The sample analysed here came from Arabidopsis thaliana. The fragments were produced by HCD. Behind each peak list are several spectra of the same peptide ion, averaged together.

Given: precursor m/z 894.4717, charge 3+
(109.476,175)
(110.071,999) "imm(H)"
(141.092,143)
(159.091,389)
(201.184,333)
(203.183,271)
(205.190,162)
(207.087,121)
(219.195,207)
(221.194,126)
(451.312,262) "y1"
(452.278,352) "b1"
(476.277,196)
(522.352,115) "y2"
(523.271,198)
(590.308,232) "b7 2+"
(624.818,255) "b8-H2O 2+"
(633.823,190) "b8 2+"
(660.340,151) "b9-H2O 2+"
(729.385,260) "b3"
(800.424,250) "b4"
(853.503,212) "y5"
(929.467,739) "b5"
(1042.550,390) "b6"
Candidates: {"[iTRAQ8plex]-FYNAEIHSAAFC[Carbamidomethyl]LPSFAK[iTRAQ8plex]": "99%"}
Mods: an iTRAQ 8-plex tag on the N-terminus, carbamidomethylation on C12 and an iTRAQ 8-plex tag on K18
Formula: C111[13C]14H185N29[15N]2O32S
Calculated monoisotopic mass: 2680.3933 Da
Share of listed intensity explained: 65%
Protein match: Spermidine synthase 1 (SPDSYN1, Q9ZUB3)
Protein positions: 309-326
Organism: Arabidopsis thaliana
Residues whose order the peaks leave open: Y2-N3, A9-L13, P14-F16